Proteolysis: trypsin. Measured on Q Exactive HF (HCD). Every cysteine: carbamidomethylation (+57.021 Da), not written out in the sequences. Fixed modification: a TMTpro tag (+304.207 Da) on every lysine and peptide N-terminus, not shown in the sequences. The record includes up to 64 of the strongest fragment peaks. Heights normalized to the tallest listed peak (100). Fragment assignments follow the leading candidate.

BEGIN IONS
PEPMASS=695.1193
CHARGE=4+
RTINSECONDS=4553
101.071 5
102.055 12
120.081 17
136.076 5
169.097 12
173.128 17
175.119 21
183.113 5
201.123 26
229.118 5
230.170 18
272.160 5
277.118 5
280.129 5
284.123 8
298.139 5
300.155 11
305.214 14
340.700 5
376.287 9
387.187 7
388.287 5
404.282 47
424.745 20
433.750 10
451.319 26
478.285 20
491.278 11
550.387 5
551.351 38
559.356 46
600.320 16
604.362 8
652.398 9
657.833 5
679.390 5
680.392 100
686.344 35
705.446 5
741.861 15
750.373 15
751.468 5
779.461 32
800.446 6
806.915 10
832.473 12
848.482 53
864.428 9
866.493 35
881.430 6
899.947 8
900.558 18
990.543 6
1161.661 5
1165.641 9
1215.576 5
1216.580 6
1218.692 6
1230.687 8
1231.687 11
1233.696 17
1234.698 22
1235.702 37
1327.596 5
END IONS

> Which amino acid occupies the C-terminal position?
K, lysine.

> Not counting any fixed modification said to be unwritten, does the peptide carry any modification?
The answer is no.

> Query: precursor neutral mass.
The calculation (m/z − 1.00728) × 4 returns 2776.448 Da.

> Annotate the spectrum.
680.39 -> b3, 848.48 -> b5-H2O, 404.28 -> b1, 551.35 -> b2, 686.34 -> y9^2, 866.49 -> b5, 779.46 -> b4, 451.32 -> y1, 201.12 -> SL internal, 478.29 -> y5^2, 173.13 -> SL-CO internal, 120.08 -> imm. F, 600.32 -> y7^2, 750.37 -> y10^2, 741.86 -> y10-NH3^2, 305.21 -> intact tag, 102.06 -> imm. E, 300.16 -> LAD internal, 806.92 -> y11^2, 864.43 -> y12^2, 376.29 -> a1, 1165.64 -> b8, 652.40 -> a3, 899.95 -> y13^2, 387.19 -> SLAD internal, 229.12 -> EV internal, 101.07 -> imm. Q, 657.83 -> y8^2, 183.11 -> SL-H2O internal, 277.12 -> FE internal, 136.08 -> imm. Y, 751.47 -> a4, 272.16 -> SLA internal

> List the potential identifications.
- VFEVSLADLQGDEDNAYRK (secure, 99%)